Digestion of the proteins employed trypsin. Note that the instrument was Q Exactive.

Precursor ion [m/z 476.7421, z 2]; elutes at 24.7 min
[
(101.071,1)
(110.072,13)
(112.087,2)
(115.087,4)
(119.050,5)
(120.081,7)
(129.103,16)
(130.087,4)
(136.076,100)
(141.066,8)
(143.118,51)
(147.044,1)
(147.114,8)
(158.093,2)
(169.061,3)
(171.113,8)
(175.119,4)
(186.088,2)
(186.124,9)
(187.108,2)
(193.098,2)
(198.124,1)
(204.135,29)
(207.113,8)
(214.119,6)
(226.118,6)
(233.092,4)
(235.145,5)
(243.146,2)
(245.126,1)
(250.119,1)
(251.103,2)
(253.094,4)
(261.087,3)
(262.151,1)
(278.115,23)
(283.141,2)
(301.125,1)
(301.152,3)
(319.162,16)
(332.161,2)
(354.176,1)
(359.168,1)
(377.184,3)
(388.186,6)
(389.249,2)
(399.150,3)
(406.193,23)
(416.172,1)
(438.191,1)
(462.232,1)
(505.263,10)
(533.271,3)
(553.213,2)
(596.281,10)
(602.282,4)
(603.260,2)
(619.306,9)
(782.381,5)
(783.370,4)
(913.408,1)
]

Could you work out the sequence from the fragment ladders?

From precursor m/z 476.7421 and charge 2+, the neutral mass comes to 951.470 Da.

The y ladder begins at 19.018 (water plus a proton) and is read from the C-terminus:
y1 147.114: +128.096 = K
y2 204.135: +57.021 = G
y3 319.162: +115.027 = a mass that would fit D
y4 406.193: +87.031 = S
y5 505.263: +99.070 = V
y6 619.306: +114.043 = N
Taking the last y ion from MH+ leaves 333.17 = a gap (residues unknown)

The steps fix [333.17]NVS[115.027]GK, where a mass stands for residues that they leave open.

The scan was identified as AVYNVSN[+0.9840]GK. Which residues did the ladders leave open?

AVY accounts for the 333.17 gap (calc. 333.169).
N[+0.9840] accounts for the 115.027 gap (calc. 115.027).
Its calculated mass is 951.466 Da, and the precursor gives 951.470.

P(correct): 99%
Labelled peaks: 136.08 (imm(Y)); 143.12 (a2); 204.14 (y2); 406.19 (y4); 278.12 (internal YN); 319.16 (y3); 129.10 (y1-H2O); 505.26 (y5); 619.31 (y6); 186.12 (y2-H2O); 171.11 (b2); 147.11 (y1); 214.12 (internal NV); 388.19 (y4-H2O); 130.09 (y1-NH3); 602.28 (y6-NH3); 377.18 (internal VYN); 301.15 (y6-H2O²⁺); 187.11 (y2-NH3); 250.12 (internal YN-CO)